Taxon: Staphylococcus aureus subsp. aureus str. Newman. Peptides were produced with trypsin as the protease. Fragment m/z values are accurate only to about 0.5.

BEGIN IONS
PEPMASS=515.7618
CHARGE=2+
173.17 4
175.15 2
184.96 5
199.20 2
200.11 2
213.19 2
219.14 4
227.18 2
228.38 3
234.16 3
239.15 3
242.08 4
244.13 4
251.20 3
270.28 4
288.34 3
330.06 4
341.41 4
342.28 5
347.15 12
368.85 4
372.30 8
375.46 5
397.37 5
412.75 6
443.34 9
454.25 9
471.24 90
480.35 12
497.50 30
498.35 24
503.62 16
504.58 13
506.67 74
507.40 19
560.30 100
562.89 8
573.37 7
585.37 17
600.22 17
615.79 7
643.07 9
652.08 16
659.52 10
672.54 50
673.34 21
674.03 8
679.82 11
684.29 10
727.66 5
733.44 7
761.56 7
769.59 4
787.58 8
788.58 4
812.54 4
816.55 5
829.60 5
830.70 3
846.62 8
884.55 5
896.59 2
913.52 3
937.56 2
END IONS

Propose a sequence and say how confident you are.
1. GDQAVNVQTV (99%)

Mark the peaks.
y2 +TV 219.14; y3 +Q 347.15; y5 +NV 560.30; y6 +V 659.52; b2 +GD 173.17; b4 +QA 372.30; b5 +V 471.24; b6 +N 585.37; b7 +V 684.29; b8 +Q 812.54; b9 +T 913.52; b5-17 454.25; a5 443.34; parent-18^2+ 506.67

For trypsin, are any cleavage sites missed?
None.

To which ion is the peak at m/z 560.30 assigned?
The ion y5 accounts for m/z 560.30: the last 5 residues (NVQTV), charge 1+.

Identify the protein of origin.
Cold shock protein CspA (cspB, A0A0H3KB01), residues 57 to 66.